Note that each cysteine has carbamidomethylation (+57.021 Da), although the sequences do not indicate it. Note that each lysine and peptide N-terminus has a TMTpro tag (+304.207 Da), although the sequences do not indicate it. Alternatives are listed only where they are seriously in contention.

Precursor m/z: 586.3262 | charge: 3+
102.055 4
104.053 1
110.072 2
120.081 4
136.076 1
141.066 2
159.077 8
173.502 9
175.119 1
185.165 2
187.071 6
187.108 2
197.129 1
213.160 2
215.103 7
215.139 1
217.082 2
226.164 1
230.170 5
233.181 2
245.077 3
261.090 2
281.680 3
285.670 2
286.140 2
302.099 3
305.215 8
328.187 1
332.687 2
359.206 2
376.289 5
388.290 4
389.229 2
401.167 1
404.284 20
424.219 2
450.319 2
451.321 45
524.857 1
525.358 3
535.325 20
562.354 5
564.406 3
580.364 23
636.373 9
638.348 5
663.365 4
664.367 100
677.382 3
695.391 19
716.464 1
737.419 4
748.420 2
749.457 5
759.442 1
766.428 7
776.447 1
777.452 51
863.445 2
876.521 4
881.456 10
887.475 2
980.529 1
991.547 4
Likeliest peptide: VMEIVDADEK - 0.99
Molecular formula: C64[13C]14H131N13[15N]4O25S
Precursor mass error: -0.3 ppm
Explained intensity: 85%
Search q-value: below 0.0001
Neutral mass: 1755.957 Da
Order not fixed by the main ion series: none
Annotation: 664.367 b3, 777.452 b4, 451.321 y1, 580.364 y2, 404.284 b1, 535.325 b2, 695.391 y3, 881.456 y5, 636.373 a3, 305.215 intact tag, 159.077 internal DA-CO, 215.103 internal VD, 766.428 y4, 187.071 internal DA, 749.457 a4, 562.354 y2-H2O, 376.289 a1, 102.055 E immonium, 991.547 b6, 876.521 b5, 302.099 internal DAD, 245.077 internal DE, 677.382 y3-H2O, 281.680 y2-H2O++, 863.445 y5-H2O, 187.108 internal VD-CO, 217.082 internal DE-CO, 185.165 internal IV-CO, 213.160 internal IV, 261.090 internal ME, 748.420 y4-H2O, 286.140 internal VDA, 759.442 b4-H2O, 401.167 internal VDAD, 104.053 M immonium, 328.187 internal IVD, 980.529 y6, 226.164 y1++

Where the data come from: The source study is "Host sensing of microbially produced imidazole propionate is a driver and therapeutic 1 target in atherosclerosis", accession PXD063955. The sample comes from Mus musculus. Digestion protease: trypsin. Spectra were recorded on Orbitrap Fusion using HCD fragmentation.